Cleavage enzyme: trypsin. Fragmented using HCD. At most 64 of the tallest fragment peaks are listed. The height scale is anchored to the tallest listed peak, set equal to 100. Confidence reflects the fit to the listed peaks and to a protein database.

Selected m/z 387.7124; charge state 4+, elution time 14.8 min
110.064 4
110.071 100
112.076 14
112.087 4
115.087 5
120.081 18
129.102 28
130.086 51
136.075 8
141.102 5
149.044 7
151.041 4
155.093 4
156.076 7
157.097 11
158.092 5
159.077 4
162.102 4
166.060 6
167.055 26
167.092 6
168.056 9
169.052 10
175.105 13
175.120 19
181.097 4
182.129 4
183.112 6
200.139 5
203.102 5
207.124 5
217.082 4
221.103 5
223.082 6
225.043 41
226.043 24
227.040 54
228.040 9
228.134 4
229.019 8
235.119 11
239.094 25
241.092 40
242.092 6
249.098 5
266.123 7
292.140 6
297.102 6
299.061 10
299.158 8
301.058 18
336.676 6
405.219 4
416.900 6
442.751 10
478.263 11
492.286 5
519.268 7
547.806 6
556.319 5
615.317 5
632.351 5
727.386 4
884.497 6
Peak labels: 175.120 -> y1; 478.263 -> y4; 336.676 -> y5++; 884.497 -> y7; 442.751 -> y7++; 492.286 -> y8++; 556.319 -> y9++; 416.900 -> y10+++; 203.102 -> b2; 158.092 -> y1-NH3; 547.806 -> y9-NH3++; 175.105 -> a2; 110.071 -> imm. H; 112.087 -> imm. R-NH3
Putative peptide: TTPHQVLVH[Carbamidomethyl]TTTR - 0.75